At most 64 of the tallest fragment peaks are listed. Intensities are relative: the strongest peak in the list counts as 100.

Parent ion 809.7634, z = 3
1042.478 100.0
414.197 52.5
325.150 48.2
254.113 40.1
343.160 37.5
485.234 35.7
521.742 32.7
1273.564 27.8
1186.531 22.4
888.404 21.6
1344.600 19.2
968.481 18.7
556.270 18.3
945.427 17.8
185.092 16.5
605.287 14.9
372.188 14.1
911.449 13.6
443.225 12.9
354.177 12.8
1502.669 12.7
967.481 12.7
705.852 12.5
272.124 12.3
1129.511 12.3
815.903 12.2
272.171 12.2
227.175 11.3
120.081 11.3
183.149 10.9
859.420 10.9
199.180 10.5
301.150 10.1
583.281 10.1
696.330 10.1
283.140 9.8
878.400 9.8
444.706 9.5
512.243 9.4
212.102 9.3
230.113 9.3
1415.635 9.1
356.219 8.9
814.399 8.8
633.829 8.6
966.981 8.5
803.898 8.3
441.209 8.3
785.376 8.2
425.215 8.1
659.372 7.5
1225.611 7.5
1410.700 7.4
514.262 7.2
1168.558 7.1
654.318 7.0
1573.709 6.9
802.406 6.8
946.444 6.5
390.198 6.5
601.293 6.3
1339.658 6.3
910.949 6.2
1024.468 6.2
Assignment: ILEIQLSPAQNASSEEVDRISK
Conf.: toss-up
Interpreted peaks: 815.90 is y15++, 859.42 is y16++, 227.18 is b2, 356.22 is b3, 199.18 is a2

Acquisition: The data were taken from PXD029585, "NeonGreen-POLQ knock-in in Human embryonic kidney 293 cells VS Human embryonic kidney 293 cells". Sample species: Homo sapiens. Recorded for this sample: strain: HEK-293T; material: nuclear extract; extract: mNeonGreen-Trap immunoprecipitation. Proteolysis: trypsin. Run on Orbitrap Exploris 480, fragmented with HCD.